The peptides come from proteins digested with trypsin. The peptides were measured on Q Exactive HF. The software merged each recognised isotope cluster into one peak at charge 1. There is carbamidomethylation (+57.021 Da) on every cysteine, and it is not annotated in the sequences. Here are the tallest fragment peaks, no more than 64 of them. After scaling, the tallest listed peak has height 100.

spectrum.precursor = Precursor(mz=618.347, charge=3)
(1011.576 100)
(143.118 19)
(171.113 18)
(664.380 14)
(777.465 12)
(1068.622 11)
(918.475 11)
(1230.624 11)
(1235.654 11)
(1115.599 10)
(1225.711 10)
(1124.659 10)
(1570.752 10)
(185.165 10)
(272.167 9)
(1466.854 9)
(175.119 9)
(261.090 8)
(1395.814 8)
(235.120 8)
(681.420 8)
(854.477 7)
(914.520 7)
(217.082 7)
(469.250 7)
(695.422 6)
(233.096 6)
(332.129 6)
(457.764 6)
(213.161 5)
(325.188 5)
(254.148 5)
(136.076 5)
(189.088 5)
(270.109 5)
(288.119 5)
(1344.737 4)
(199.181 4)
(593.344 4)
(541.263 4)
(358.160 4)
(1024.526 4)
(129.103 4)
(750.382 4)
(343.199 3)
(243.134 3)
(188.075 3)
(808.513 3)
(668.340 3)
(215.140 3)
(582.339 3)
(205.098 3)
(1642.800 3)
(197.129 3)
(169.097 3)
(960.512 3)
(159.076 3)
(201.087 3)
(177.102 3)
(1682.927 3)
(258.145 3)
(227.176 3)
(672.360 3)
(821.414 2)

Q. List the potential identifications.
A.
- VASEAGLTLPHLATAFVR, very strong, 99%

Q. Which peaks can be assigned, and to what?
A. 1011.576 [y_9] | 143.118 [a_2] | 171.113 [b_2] | 664.380 [y_6] | 777.465 [y_7] | 1225.711 [y_11] | 1124.659 [y_10] | 1466.854 [y_14] | 175.119 [y_1] | 1395.814 [y_13] | 235.120 [internal PH] | 914.520 [y_8] | 217.082 [internal SE] | 457.764 [y_8 2+] | 189.088 [internal SE-CO] | 270.109 [internal ASE-H2O] | 288.119 [internal ASE] | 593.344 [y_5] | 343.199 [internal AGLT] | 215.140 [internal LT] | 197.129 [internal LT-H2O] | 159.076 [internal AS] | 201.087 [internal EA] | 1682.927 [y_16] | 258.145 [b_3]

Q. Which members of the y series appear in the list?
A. y1, y5, y6, y7, y8, y9, y10, y11, y13, y14 and y16.

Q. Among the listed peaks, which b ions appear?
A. b2 and b3.

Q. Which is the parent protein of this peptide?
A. General stress protein 69 (yhdN6, A0ABY3Z2I5), residues 251 to 268.